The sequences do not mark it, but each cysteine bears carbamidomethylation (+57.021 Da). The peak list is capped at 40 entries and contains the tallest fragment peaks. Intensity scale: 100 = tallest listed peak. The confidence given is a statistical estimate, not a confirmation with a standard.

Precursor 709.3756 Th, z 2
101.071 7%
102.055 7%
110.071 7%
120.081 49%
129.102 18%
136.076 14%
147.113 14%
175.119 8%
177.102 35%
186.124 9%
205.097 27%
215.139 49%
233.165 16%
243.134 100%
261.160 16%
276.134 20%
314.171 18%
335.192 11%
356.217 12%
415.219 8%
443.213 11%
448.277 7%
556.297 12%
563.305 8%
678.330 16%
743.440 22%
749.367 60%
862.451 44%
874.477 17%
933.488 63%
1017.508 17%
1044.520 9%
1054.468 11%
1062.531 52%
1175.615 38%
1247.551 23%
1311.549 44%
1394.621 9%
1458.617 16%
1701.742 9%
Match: LEIQ(+0.98)AIADDITSK
Confidence: secure
Mods: deamidation on Q4
Formula: C61H104N14O24
Matched intensity: 59%
Cleavages seen: 10 of 12
Residues whose order the peaks leave open: L1-E2, T11-S12
Ion assignments: 243.134 -> b(2) | 933.488 -> y(9) | 749.367 -> y(7) | 1062.531 -> y(10) | 215.139 -> a(2) | 862.451 -> y(8) | 1175.615 -> y(11) | 314.171 -> int. IQ(+0.98)A | 129.102 -> y(1)-H2O | 678.330 -> y(6) | 147.113 -> y(1) | 556.297 -> b(5) | 356.217 -> b(3) | 335.192 -> y(3) | 443.213 -> int. EIQ(+0.98)A | 1044.520 -> y(10)-H2O | 563.305 -> y(5) | 102.055 -> imm(E) | 448.277 -> y(4)

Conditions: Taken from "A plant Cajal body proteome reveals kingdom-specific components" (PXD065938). Material from Nicotiana benthamiana was analysed. Conditions of this sample: material: leaf nuclear fractions and isolated Cajal bodies; extract: fluorescence-activated sorted nuclei and particles, crosslink reversed; method: label-free, Orbitrap Exploris 480, top20 HCD; pooled peak list. Digest: trypsin. Note that fragments of known charge are reported as if singly charged.